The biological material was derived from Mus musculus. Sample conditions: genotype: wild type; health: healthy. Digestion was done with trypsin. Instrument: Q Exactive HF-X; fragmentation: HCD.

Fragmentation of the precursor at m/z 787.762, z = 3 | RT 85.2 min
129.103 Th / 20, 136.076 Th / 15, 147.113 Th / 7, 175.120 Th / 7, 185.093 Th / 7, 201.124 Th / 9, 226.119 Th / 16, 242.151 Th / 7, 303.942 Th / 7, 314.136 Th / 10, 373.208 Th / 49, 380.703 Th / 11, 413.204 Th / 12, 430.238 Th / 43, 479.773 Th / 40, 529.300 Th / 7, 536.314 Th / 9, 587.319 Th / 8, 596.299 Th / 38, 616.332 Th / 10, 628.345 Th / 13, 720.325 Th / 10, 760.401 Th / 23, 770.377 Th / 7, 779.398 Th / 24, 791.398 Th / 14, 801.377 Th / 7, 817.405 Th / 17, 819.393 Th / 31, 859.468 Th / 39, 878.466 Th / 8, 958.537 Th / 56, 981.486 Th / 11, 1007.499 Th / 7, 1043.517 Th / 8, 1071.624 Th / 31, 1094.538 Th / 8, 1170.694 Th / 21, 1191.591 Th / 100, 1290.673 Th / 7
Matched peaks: 129.10 -> y1-H2O, 136.08 -> imm. Y, 147.11 -> y1, 185.09 -> int. PS, 226.12 -> b3-H2O, 314.14 -> int. PSE, 373.21 -> y3, 380.70 -> b7++, 413.20 -> int. VPSE, 430.24 -> b8++, 479.77 -> b9++, 529.30 -> y5, 536.31 -> b10++, 587.32 -> int. PQYVV, 596.30 -> y11++, 616.33 -> y6, 760.40 -> b7, 779.40 -> y7, 859.47 -> b8, 878.47 -> y8, 958.54 -> b9, 1007.50 -> y9, 1071.62 -> b10, 1094.54 -> y10, 1170.69 -> b11, 1191.59 -> y11
Peptide: ATAKPQYVVLVPSEVYSGVPEK [secure, 99%]
Monoisotopic mass: 2360.2628 Da
Matched intensity: 80%
Cleavages seen: 13 of 21